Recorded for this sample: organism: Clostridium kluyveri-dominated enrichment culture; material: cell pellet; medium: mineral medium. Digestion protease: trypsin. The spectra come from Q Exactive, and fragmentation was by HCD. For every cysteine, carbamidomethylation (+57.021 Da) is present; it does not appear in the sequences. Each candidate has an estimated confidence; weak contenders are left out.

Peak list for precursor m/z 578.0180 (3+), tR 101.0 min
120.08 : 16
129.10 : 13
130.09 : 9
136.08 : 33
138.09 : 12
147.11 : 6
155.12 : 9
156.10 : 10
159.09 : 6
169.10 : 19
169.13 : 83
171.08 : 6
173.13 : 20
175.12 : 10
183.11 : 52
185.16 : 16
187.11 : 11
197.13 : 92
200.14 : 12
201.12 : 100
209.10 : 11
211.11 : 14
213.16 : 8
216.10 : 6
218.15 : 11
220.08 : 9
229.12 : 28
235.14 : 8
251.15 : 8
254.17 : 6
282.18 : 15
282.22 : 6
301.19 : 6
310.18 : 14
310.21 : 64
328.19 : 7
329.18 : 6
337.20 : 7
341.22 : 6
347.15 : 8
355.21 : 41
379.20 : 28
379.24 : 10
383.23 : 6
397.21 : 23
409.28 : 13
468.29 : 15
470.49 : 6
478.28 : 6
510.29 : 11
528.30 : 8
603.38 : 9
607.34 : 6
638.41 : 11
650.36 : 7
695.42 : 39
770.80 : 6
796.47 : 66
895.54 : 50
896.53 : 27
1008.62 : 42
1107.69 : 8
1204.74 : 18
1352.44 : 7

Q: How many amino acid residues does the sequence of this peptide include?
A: Residues: 17.

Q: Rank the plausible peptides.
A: EVVSIPVIVTGGIIHAK, probability 0.99

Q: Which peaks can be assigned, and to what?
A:
m/z 147.11: y1
m/z 218.15: y2
m/z 355.21: y3
m/z 468.29: y4
m/z 695.42: y7
m/z 796.47: y8
m/z 895.54: y9
m/z 1008.62: y10
m/z 1107.69: y11
m/z 1204.74: y12
m/z 229.12: b2
m/z 328.19: b3
m/z 528.30: b5
m/z 129.10: y1-H2O
m/z 130.09: y1-NH3
m/z 200.14: y2-H2O
m/z 337.20: y3-H2O
m/z 211.11: b2-H2O
m/z 310.18: b3-H2O
m/z 397.21: b4-H2O
m/z 510.29: b5-H2O
m/z 607.34: b6-H2O
m/z 201.12: a2
m/z 169.10: internal-VS-H2O
m/z 169.13: internal-PV-CO
m/z 185.16: internal-VI-CO
m/z 187.11: internal-VS
m/z 197.13: internal-PV
m/z 209.10: internal-HA
m/z 213.16: internal-VI
m/z 216.10: internal-TGG
m/z 251.15: internal-IH
m/z 310.21: internal-IPV
m/z 329.18: internal-TGGI
m/z 341.22: internal-GGII
m/z 409.28: internal-PVIV

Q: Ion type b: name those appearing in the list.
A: b2, b3 and b5.

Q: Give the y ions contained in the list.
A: y1, y2, y3, y4, y7, y8, y9, y10, y11 and y12.

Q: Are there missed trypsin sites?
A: It has none.

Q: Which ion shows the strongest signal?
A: Identity of m/z 201.12: a2 - the first 2 residues (EV), charge 1+, minus CO.